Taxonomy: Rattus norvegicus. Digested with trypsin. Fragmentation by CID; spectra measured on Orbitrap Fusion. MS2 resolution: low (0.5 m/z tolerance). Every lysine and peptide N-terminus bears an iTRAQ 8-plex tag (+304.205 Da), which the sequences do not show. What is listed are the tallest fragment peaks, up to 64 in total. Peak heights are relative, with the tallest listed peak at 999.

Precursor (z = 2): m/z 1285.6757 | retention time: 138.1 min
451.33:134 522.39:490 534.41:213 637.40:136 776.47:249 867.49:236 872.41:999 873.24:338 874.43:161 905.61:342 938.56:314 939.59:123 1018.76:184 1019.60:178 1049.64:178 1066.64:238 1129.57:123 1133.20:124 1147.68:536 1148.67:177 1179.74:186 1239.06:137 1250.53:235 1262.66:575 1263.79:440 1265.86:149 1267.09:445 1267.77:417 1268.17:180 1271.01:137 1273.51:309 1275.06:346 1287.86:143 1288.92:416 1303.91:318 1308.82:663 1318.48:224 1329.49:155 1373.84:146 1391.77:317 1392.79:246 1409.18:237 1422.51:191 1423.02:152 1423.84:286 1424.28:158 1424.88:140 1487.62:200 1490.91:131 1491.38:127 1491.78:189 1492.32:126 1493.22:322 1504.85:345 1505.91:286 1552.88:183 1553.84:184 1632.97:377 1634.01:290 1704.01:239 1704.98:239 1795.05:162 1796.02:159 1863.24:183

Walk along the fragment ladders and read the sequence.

The neutral mass is 2569.337 Da for the 2+ precursor at m/z 1285.6757.

y series, reading in from the C-terminus, initial value water plus a proton (19.018):
y1 451.33: +432.31 = K(+304.21)
y2 522.39: +71.06 = A
y3 637.40: +115.01 = D
y5 867.49: +230.09 = tentatively D + D, or E + T, or M + V, order unknown
y6 938.56: +71.07 = A
y7 1066.64: +128.08 = Q
y8 1179.74: +113.10 = L/I
y9 1308.82: +129.08 = E
y10 1423.84: +115.02 = D
y11 1552.88: +129.04 = E
y13 1795.05: +242.17 = tentatively E + L/I, or N + Q, order unknown
Remainder from the last y ion to MH+: 775.29 = a gap (residues unknown)

Start at 1.007 (a proton) and follow the b series from the N-terminus:
b2 534.41: +533.40 = tentatively D + N, or Q + T, after taking off the terminal +304.21, order unknown
b4 776.47: +242.06 = tentatively E + L/I, or N + Q, order unknown
b5 905.61: +129.14 = E
b6 1018.76: +113.15 = L/I
b7 1147.68: +128.92 = E
b8 1262.66: +114.98 = D
b9 1391.77: +129.11 = E
b10 1504.85: +113.08 = L/I
b11 1632.97: +128.12 = Q
b12 1704.01: +71.04 = A

What the steps support is (533.40 Da)(242.06 Da)ELEDELQA(230.09 Da)DAK; they leave the rest open. Each L may be isoleucine.

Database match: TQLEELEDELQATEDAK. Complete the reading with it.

- [iTRAQ8plex]-TQ: calculated 533.312, observed 533.40
- LE: calculated 242.127, observed 242.06
- TE: calculated 230.090, observed 230.09
Peptide mass: 2569.322 Da (calculated).

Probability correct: 0.99
Annotated peaks:
451.33,y1
522.39,y2
534.41,b2
637.40,y3
776.47,b4
867.49,y5
905.61,b5
938.56,y6
939.59,y6 M+1
1018.76,b6
1049.64,y7-NH3
1066.64,y7
1147.68,b7
1148.67,b7 M+1
1179.74,y8
1262.66,b8
1263.79,b8 M+1
1308.82,y9
1373.84,b9-H2O
1391.77,b9
1392.79,b9 M+1
1423.84,y10
1504.85,b10
1505.91,b10 M+1
1552.88,y11
1553.84,y11 M+1
1632.97,b11
1634.01,b11 M+1
1704.01,b12
1704.98,b12 M+1
1795.05,y13
1796.02,y13 M+1